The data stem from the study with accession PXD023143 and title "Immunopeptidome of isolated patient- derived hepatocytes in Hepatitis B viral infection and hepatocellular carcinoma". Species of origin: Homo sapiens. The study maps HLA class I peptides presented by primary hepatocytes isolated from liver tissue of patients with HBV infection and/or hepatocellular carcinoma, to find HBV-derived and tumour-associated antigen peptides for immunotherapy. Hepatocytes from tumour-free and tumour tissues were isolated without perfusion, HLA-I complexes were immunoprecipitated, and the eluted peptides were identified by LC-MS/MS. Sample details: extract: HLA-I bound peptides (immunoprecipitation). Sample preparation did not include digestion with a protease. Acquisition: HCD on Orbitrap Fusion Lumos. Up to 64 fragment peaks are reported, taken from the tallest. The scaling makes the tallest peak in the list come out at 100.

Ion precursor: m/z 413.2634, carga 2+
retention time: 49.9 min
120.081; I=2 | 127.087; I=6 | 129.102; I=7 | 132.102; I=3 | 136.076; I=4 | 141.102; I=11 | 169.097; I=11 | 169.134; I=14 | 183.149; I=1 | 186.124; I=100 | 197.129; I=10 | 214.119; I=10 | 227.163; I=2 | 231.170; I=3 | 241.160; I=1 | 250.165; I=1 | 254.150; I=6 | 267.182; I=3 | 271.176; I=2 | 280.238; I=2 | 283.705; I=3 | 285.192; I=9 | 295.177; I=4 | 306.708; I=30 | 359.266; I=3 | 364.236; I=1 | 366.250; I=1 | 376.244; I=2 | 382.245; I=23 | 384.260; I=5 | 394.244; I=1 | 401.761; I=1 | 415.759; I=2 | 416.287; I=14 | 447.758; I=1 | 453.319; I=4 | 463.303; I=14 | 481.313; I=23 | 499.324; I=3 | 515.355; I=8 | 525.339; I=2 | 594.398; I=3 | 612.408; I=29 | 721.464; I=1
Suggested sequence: NVPVGKVL (99%)
Formula: C38H68N10O10 | Theoretical neutral mass: 824.5120 Da | Error: +0.3 ppm | Matched intensity: 76% | Backbone bonds with an ion: 6 of 7 | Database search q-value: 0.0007 | Measured neutral mass: 824.512 Da
Assigned peaks: y1 (132.102), int VP-CO (169.134), a2 (186.124), int VP (197.129), b2 (214.119), y2 (231.170), int PVG (254.150), int VGK (285.192), y6 2+ (306.708), y3 (359.266), int PVGK (382.245), int VGKV (384.260), y4 (416.287), int PVGKV (481.313), y5 (515.355), y6 (612.408)